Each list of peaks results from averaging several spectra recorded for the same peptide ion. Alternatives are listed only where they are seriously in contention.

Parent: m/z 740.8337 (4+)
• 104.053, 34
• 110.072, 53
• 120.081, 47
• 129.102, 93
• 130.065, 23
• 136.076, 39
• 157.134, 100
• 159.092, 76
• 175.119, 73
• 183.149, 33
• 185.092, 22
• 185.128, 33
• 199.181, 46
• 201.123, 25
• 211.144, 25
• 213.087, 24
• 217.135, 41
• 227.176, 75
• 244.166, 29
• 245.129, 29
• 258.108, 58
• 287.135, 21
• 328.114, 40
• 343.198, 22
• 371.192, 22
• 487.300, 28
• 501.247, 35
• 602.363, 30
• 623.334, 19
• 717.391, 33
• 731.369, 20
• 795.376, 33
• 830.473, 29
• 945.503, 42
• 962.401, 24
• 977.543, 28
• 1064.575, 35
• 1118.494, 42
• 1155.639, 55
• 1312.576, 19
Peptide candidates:
  ALDDKPFWMTGEAWGHGVMQSDYYR (high)
PTMs: none; Elemental formula: C134H186N34O39S2; Calculated mass: 2959.3058 Da; Explained intensity: 41%; Order taken from the database: A1-L2, D3-W14, G15-H16, G17-V18, M19-D22
Peak annotations:
mz,ion
175.119,y1
501.247,y3
962.401,y7
1118.494,y9
1312.576,y11
185.128,b2
157.134,a2
258.108,internal-GEA
104.053,immonium M
110.072,immonium H
120.081,immonium F
136.076,immonium Y
159.092,immonium W

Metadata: The sample was taken from Escherichia coli. The method of fragmentation was HCD.